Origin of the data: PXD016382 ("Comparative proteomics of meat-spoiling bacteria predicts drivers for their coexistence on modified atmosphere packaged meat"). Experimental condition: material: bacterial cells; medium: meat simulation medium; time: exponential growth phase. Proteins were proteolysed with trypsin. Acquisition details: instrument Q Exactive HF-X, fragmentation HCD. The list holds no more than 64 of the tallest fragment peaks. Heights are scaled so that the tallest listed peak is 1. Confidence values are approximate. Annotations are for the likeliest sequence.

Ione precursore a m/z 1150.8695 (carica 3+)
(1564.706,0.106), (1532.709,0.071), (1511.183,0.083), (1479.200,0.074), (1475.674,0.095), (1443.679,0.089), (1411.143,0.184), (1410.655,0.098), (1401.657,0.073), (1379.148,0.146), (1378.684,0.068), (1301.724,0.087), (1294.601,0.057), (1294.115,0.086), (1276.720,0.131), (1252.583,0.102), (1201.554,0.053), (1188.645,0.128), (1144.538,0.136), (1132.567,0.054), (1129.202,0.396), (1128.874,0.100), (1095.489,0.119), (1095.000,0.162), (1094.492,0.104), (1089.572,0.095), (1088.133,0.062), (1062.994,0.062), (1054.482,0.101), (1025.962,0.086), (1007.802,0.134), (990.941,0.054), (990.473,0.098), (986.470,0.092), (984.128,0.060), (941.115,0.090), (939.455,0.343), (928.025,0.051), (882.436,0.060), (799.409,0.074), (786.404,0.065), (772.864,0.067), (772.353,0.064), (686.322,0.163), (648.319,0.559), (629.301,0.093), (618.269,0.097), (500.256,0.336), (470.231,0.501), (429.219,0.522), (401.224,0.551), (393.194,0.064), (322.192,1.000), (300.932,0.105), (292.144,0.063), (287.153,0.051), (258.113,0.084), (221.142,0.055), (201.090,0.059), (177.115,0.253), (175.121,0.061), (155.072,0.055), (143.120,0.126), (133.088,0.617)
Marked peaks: 175.121 [y1 +R], 322.192 [y2 +F], 648.319 [y6], 393.194 [y7^2 +H], 882.436 [y8 +P], 939.455 [y9 +G], 470.231 [y9^2], 1054.482 [y10 +D], 1025.962 [y19^2], 1094.492 [y20^2 +H], 1201.554 [y22^2 +TI], 1479.200 [b28^2], 429.219 [b4-18], 500.256 [b5-18], 629.301 [b6-18], 686.322 [b7-18], 799.409 [b8-18], 201.090 [internal-AE], 258.113 [internal-AEG], 292.144 [internal-GPH], 1095.000 [y20^2+i]
Top hit: EFGIAEGLMTTIHAYTGDQM(ox)TLDGPHPGGDFR (90%)
Mods: oxidation on M20
Molecular formula: C150H224N40O50S2
Precursor error: +6.1 ppm
Backbone bonds with an ion: 11 of 31
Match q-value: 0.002
Protein: Glyceraldehyde-3-phosphate dehydrogenase (gap, A0AAW9JVP1)
Location: 166-197
Organism: Carnobacterium maltaromaticum